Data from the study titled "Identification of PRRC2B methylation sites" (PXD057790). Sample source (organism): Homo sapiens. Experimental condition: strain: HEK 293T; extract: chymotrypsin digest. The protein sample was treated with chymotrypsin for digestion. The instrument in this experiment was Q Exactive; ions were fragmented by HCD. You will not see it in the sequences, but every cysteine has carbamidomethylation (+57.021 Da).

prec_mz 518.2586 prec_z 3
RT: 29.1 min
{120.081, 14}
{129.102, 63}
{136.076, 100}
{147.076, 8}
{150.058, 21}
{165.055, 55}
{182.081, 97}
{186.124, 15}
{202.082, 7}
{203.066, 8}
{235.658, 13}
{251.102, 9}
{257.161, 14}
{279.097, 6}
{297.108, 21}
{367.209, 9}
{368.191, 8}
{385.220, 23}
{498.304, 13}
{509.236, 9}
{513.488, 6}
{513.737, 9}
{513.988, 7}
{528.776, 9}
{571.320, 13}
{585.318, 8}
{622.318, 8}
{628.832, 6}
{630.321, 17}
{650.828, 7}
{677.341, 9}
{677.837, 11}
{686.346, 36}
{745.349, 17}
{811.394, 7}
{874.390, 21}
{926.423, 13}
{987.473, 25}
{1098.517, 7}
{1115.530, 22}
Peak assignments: 182.08 y1 +Y; 297.11 y2 +D; 811.39 y7; 926.42 y8 +D; 257.16 b3 +AGK; 385.22 b4 +Q; 498.30 b5 +L; 528.78 b10^2; 585.32 b11^2 +L; 628.83 b12^2 +S; 686.35 b13^2 +D; 279.10 y2-H2O; 120.08 b3-H2O^2; 367.21 b4-H2O; 368.19 b4-NH3; 677.34 b13-H2O^2; 677.84 b13-NH3^2; 186.12 internal GK; 203.07 internal SD; 136.08 imm(Y)
Ranked matches:
* AGKQLEDGRTLSDY (99%)
Modifications: none
Formula: C65H105N19O25
Calculated mass: 1551.7529 Da
Share of listed intensity explained: 55%
Cleavages seen: 9 of 13
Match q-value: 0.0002
Precursor neutral mass: 1551.754 Da
Stretches of unproven order: A1-K3, G8-T10